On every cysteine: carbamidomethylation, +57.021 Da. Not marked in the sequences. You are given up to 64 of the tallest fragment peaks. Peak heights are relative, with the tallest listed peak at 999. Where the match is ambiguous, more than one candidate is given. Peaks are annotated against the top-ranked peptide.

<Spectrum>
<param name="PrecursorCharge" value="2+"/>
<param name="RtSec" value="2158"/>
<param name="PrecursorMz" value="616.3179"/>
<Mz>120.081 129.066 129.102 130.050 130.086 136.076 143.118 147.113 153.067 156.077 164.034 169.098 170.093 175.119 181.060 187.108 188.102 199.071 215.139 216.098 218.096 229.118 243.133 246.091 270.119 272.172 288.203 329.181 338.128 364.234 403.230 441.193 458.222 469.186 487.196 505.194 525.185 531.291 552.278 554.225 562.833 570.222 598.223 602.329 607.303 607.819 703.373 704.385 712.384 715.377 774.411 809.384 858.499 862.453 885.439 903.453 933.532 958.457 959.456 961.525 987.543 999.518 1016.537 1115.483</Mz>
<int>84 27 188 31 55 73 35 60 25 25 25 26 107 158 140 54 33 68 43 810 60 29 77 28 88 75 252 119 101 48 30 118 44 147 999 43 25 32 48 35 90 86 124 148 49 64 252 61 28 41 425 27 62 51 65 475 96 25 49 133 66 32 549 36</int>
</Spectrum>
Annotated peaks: 175.119: y1 | 288.203: y2 | 403.230: y3 | 531.291: y4 | 602.329: y5 | 703.373: y6 | 774.411: y7 | 903.453: y8 | 1016.537: y9 | 216.098: b2 | 329.181: b3 | 458.222: b4 | 885.439: y8-H2O | 999.518: y9-NH3 | 199.071: b2-NH3 | 188.102: a2 | 215.139: int LE-CO | 229.118: int DL | 243.133: int LE
Match: SQLEATAQDLR
Match confidence: near certain
Elemental formula: C50H86N16O20; Error: +0.7 ppm; Backbone bonds with an ion: 9 of 10; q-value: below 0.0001; Precursor neutral mass: 1230.621 Da; Order not fixed by the main ion series: S1-Q2

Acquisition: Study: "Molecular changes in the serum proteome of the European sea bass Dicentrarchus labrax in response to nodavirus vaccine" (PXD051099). Sampled organism(s): Dicentrarchus labrax. Sample conditions: material: blood serum. The digesting enzyme was trypsin. The instrument in this experiment was Orbitrap Exploris 480.